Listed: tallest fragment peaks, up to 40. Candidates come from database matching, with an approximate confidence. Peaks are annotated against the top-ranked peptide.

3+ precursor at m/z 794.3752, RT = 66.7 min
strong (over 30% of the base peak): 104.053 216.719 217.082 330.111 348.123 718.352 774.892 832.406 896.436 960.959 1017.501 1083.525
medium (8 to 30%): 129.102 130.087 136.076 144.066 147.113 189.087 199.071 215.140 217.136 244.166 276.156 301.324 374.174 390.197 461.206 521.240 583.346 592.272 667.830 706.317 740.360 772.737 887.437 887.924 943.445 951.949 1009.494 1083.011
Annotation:
- 104.05: M immonium
- 129.10: y1-H2O
- 130.09: y1-NH3
- 147.11: y1
- 189.09: a2
- 199.07: b2-H2O
- 215.14: int(IT)
- 217.08: b2
- 276.16: y2
- 330.11: b3-H2O
- 348.12: b3
- 374.17: int(MLE)
- 390.20: y3
- 461.21: b4
- 521.24: y4
- 592.27: y5
- 667.83: y12²⁺
- 706.32: y6
- 718.35: y13²⁺
- 774.89: y14²⁺
- 832.41: y15²⁺
- 887.44: y16-H2O²⁺
- 887.92: y16-NH3²⁺
- 896.44: y16²⁺
- 951.95: y17-H2O²⁺
- 960.96: y17²⁺
- 1017.50: y18²⁺
- 1083.01: y19²⁺
Top candidate: DTMLEQDITGRQSSINAMNEK (99%)
Chemical formula: C95H161N29O38S2; Calculated monoisotopic mass: 2380.0999 Da; Error: +1.6 ppm; Explained intensity: 80%; Neutral mass: 2380.104 Da; Order not fixed by the main ion series: D1-T2, G10-I15

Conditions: The biological material was derived from Mus musculus. Conditions of this sample: strain: C57BL/10J; extract: SDS lysate, MED FASP LysC and trypsin digest. Enzymatic digestion was performed using trypsin. Spectra were acquired by HCD fragmentation; the instrument was Q Exactive HF.